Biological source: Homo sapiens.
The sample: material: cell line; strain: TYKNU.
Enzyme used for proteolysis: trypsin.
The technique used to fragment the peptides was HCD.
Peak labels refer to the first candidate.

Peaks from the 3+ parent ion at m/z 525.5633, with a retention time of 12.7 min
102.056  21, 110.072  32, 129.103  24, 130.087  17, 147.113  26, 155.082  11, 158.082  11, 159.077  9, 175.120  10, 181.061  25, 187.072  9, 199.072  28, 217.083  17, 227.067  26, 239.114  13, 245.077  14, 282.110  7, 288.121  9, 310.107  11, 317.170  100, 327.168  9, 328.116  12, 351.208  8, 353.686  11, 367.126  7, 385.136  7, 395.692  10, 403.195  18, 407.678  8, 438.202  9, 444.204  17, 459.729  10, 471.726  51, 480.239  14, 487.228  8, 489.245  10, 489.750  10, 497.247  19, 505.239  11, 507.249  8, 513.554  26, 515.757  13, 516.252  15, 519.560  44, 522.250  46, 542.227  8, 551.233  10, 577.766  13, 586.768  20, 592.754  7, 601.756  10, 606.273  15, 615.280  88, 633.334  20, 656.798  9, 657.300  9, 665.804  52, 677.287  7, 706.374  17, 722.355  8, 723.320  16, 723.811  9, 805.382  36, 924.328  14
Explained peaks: 102.056 is a1, 110.072 is imm H, 129.103 is y1-H2O, 130.087 is y1-NH3, 147.113 is y1, 159.077 is internal-TG, 187.072 is internal-GE, 217.083 is a2, 227.067 is b2-H2O, 239.114 is internal-TH, 245.077 is b2, 288.121 is internal-TGE, 317.170 is y5++, 328.116 is b3-H2O, 385.136 is b4-H2O, 403.195 is y7++, 444.204 is y12+++, 471.726 is y8++, 487.228 is internal-DTRN, 519.560 is p-H2O+++, 522.250 is y9++, 577.766 is y10-H2O++, 586.768 is y10++, 606.273 is y11-H2O++, 615.280 is y11++, 633.334 is y5, 656.798 is y12-H2O++, 657.300 is y12-H2O++ 13C, 665.804 is y12++, 723.320 is y13++, 805.382 is y7, 924.328 is b9-H2O
Peptide: EDTGETHGDTRNDK, probability 99%
Theoretical neutral mass: 1573.6605 Da
Mass error: +4.8 ppm
Bonds covered: 9 of 13
Neutral mass: 1573.668 Da
Stretches of unproven order: G8-D9, T10-D13